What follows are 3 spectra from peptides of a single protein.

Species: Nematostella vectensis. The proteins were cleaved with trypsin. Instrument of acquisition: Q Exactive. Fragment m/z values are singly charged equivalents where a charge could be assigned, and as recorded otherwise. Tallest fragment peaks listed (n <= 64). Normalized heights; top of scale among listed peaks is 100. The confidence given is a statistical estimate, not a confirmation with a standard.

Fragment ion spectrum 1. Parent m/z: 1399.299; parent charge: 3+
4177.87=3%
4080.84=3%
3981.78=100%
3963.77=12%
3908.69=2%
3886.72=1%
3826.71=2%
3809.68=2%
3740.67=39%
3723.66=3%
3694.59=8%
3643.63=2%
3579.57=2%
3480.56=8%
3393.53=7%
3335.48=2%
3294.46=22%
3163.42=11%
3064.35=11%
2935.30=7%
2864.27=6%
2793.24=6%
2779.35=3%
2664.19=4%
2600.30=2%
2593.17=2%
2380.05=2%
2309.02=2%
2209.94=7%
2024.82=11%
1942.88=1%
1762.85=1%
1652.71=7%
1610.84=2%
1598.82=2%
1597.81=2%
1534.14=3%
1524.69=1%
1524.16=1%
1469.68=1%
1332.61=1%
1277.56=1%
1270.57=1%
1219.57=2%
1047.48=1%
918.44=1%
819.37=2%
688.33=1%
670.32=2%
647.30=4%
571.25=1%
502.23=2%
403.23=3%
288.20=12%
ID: DVPGSPYSVMVEAAEAVNAVGKPC(cam)DC(cam)C(cam)LPGRFDEDDLR (confident, 99%)
Fragment matches: 288.20 y2; 403.23 y3; 502.23 internal-PGSPY; 647.30 y5; 1047.48 y8-H2O; 1219.57 y10; 1332.61 b13; 1524.16 y27-NH3++; 1652.71 y13; 1942.88 y35++; 2024.82 y16; 2209.94 y18; 2309.02 y19; 2380.05 y20; 2593.17 y22; 2664.19 y23; 2793.24 y24; 2935.30 y26; 3064.35 y27; 3163.42 y28; 3294.46 y29; 3393.53 y30; 3480.56 y31; 3643.63 y32; 3723.66 y33-NH3; 3740.67 y33; 3809.68 y34-H2O; 3908.69 b36; 3963.77 y36-H2O; 3981.78 y36; 4080.84 y37

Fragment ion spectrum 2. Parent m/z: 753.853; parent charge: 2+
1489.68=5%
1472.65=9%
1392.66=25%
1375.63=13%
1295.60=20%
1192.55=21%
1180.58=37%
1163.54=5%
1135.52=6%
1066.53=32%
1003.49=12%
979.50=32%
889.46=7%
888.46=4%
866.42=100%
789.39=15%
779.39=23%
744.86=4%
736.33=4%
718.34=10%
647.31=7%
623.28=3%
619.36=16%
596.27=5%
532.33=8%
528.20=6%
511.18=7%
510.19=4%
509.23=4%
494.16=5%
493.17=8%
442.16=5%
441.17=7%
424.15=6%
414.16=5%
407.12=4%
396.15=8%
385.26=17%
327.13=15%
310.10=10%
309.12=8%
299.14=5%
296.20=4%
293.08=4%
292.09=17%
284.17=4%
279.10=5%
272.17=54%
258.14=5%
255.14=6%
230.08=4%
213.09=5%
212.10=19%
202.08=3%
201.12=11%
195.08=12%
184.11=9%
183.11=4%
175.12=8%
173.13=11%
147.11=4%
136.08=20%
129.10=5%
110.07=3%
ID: NPDNSISC(cam)SFLPR (confident, 99%)
Fragment matches: 173.13 internal-SI-CO; 175.12 y1; 183.11 internal-SI-H2O; 184.11 a2; 195.08 b2-NH3; 201.12 internal-SI; 202.08 internal-NS; 212.10 b2; 213.09 internal-PD; 230.08 internal-DN; 255.14 y2-NH3; 272.17 y2; 299.14 a3; 309.12 b3-H2O; 310.10 b3-NH3; 327.13 b3; 385.26 y3; 414.16 internal-PDNS; 424.15 b4-NH3; 441.17 b4; 510.19 b5-H2O; 511.18 b5-NH3; 528.20 b5; 532.33 y4; 619.36 y5; 623.28 b6-H2O; 779.39 y6; 866.42 y7; 979.50 y8; 1066.53 y9; 1163.54 y10-NH3; 1180.58 y10; 1295.60 y11; 1375.63 y12-NH3; 1392.66 y12

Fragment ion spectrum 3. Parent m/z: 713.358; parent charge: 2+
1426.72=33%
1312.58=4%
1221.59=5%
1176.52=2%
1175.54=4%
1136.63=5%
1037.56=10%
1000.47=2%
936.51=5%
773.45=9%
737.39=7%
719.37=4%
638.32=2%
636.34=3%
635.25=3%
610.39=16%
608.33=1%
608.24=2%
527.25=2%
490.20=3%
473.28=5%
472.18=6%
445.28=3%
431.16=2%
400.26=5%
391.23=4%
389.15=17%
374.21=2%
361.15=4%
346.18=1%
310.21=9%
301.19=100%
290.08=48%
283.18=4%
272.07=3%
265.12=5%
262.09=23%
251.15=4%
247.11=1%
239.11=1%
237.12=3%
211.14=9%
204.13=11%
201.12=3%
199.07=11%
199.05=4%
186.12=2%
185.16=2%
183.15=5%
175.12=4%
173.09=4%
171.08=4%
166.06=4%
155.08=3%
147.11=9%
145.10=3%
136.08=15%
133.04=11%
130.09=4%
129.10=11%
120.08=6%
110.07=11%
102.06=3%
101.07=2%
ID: C(cam)EVTYYPLVPGK (confident, 99%)
Fragment matches: 102.06 immonium E; 129.10 y1-H2O; 130.09 y1-NH3; 133.04 a1; 136.08 immonium Y; 147.11 y1; 155.08 internal-PG; 183.15 internal-PL-CO; 186.12 y2-H2O; 201.12 internal-VT; 204.13 y2; 211.14 internal-PL; 237.12 internal-TY-CO; 247.11 internal-TY-H2O; 262.09 a2; 265.12 internal-TY; 272.07 b2-H2O; 283.18 y3-H2O; 290.08 b2; 301.19 y3; 310.21 internal-PLV; 361.15 a3; 374.21 internal-YPL; 389.15 b3; 400.26 y4; 472.18 b4-H2O; 473.28 internal-YPLV; 490.20 b4; 527.25 internal-VTYY; 610.39 y6; 635.25 b5-H2O; 773.45 y7; 936.51 y8; 1037.56 y9; 1136.63 y10

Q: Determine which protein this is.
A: Calponin-homology (CH) domain-containing protein (NEMVEDRAFT_v1g239614, A7RNL3).